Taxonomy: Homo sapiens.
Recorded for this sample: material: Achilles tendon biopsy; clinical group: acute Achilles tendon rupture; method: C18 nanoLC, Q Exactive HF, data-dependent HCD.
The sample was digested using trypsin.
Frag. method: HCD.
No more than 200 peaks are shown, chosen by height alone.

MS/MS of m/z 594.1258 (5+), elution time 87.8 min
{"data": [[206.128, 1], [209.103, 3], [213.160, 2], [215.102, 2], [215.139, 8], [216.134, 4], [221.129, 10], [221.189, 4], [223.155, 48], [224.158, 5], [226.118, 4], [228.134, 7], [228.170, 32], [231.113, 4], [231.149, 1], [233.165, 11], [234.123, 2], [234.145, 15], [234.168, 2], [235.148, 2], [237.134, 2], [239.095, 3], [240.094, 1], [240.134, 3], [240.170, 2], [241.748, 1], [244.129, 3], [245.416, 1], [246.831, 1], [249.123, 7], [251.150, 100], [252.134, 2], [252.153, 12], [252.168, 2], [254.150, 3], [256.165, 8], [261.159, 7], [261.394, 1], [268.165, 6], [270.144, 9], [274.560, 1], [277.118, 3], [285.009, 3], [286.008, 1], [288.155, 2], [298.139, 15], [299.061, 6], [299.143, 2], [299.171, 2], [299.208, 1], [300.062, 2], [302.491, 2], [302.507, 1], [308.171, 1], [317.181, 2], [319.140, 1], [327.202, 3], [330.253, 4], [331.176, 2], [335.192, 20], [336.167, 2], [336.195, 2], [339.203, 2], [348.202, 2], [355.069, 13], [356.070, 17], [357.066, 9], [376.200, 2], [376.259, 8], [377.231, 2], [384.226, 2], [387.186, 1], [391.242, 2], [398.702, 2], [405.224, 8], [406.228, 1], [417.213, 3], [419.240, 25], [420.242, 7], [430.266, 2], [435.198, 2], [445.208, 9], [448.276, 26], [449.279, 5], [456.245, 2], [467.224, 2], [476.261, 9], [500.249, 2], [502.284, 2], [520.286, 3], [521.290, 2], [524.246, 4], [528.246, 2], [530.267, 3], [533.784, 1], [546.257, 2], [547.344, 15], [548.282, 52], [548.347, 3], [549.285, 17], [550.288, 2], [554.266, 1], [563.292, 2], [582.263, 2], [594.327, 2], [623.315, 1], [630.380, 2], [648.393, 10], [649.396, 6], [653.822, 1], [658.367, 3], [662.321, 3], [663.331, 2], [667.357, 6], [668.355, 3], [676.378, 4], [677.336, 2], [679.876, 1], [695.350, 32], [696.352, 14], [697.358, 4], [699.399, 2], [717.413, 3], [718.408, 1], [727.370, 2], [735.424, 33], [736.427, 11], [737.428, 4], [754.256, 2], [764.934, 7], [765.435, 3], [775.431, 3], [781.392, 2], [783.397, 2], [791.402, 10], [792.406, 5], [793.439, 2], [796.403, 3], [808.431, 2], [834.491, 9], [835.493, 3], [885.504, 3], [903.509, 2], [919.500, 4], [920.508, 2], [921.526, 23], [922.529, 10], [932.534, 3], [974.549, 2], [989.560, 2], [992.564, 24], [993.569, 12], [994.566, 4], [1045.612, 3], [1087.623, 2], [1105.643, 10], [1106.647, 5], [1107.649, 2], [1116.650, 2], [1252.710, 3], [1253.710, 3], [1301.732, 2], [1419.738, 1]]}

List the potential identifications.
HLPAEFTPAVHASLDKFLASVSTVLTSK
Confidence in the match: 99%

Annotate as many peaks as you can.
y2 (234.145), y3 (335.192), y4 (448.276), y5 (547.344), y6 (648.393), y7 (735.424), y8 (834.491), y9 (921.526), y10 (992.564), y11 (1105.643), y12 (1252.710), b2 (251.150), b3 (348.202), b4 (419.240), b5 (548.282), b6 (695.350), b7 (796.403), b7++ (398.702), y2-H2O (216.134), y3-H2O (317.181), y4-H2O (430.266), y6-H2O (630.380), y7-H2O (717.413), y9-H2O (903.509), y10-H2O (974.549), b5-H2O (530.267), b6-H2O (677.336), a2 (223.155), a4 (391.242), a5 (520.286), a6 (667.357), internal HA (209.103), internal VL (213.160), internal LT (215.139), internal FT-CO (221.129), internal FT-H2O (231.113), internal FL-CO (233.165), internal VH (237.134), internal DK (244.129), internal FT (249.123), internal TPA-H2O (252.134), internal FL (261.159), internal PAV (268.165), internal TPA (270.144), internal EF (277.118), internal VST (288.155), internal PAE (298.139), internal AVH (308.171), internal ASLD (387.186), internal PAVH (405.224), internal FTPA (417.213), internal PAEF (445.208), internal PAVHA (476.261), internal PAEFT (546.257), internal PAVHAS (563.292), a2 M+1 (224.158), internal FL-CO M+1 (234.168), y2 M+1 (235.148), b2 M+1 (252.153), internal PAE M+1 (299.143), y3 M+1 (336.195), internal PAVH M+1 (406.228), b4 M+1 (420.242), y4 M+1 (449.279), a5 M+1 (521.290), y5 M+1 (548.347), b5 M+1 (549.285), b5 M+2 (550.288), y6 M+1 (649.396), a6 M+1 (668.355), b6 M+1 (696.352), b6 M+2 (697.358), y7 M+1 (736.427), y7 M+2 (737.428), y8 M+1 (835.493), y9 M+1 (922.529), y10 M+1 (993.569), y10 M+2 (994.566), y11 M+1 (1106.647), y11 M+2 (1107.649), y12 M+1 (1253.710)

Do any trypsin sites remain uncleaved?
1 skipped, after K16.

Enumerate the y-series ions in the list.
y2, y3, y4, y5, y6, y7, y8, y9, y10, y11 and y12.

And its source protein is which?
Hemoglobin subunit alpha (HBA1, P69905), residues 113 to 140.

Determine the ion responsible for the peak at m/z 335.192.
At m/z 335.192 the ion is y3, which denotes the last 3 residues (TSK), charge 1+.